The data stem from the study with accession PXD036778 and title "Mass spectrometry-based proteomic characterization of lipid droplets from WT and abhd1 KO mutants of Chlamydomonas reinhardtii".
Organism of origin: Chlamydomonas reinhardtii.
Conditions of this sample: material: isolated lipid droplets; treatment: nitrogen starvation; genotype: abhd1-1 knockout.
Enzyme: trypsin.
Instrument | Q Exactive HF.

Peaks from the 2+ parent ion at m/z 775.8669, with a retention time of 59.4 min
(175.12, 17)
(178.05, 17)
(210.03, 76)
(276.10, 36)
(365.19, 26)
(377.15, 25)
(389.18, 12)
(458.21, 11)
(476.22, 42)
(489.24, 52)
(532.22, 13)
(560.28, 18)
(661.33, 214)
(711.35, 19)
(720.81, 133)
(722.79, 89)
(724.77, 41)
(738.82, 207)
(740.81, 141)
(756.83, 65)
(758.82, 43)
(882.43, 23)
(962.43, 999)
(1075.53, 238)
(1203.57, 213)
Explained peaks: 175.12 [y1], 489.24 [y4], 560.28 [y5], 661.33 [y6], 962.43 [y8], 1075.53 [y9], 1203.57 [y10], 476.22 [b4], 458.21 [b4-H2O], 276.10 [internal M[Oxidation]Q], 377.15 [internal TM[Oxidation]Q], 389.18 [internal M[Oxidation]QI]
Candidates:
1) VTM[Oxidation]QIWDTAGQER (0.99)
Modifications: oxidation on M3 | Formula: C65H103N19O23S | Mass error: -0.2 ppm | Intensity explained: 68% | Source protein: GTP-binding protein YPTC5 (YPTC5, Q39573) | Protein positions: 57-69 | Protein's organism: Chlamydomonas reinhardtii | Observed mass: 1549.719 Da | Residues the ladder does not order: V1-M3, W6-D7, G10-E12